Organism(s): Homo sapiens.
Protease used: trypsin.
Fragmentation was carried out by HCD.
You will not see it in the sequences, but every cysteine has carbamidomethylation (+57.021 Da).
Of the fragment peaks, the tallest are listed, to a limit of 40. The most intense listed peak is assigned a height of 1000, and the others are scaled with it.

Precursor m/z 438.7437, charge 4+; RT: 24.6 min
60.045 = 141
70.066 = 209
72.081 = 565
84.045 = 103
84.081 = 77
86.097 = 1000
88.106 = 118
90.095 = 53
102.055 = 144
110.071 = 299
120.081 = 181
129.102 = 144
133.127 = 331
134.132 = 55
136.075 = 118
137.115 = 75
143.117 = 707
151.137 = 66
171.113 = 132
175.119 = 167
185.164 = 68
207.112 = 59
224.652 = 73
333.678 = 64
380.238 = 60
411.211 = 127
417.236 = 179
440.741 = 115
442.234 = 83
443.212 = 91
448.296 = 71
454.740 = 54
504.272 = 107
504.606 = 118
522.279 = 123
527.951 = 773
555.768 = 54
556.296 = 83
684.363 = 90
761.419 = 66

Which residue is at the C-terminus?
R, that is, arginine.

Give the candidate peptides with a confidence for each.
GLAYLREKHQIMHR
Estimated probability: 99%
Other possibilities: n/a

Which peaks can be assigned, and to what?
175.119 = y1, 443.212 = y3, 556.296 = y4, 684.363 = y5, 411.211 = y6++, 504.272 = y11+++, 527.951 = y12+++, 171.113 = b2, 143.117 = a2, 84.045 = Imm-E-H2O, 84.081 = Imm-K-NH3, 86.097 = Imm-L/I, 102.055 = Imm-E, 110.071 = Imm-H, 136.075 = Imm-Y, 504.606 = y11+++ iso1

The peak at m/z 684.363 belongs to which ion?
m/z 684.363: y5, the last 5 residues (QIMHR), charge 1+.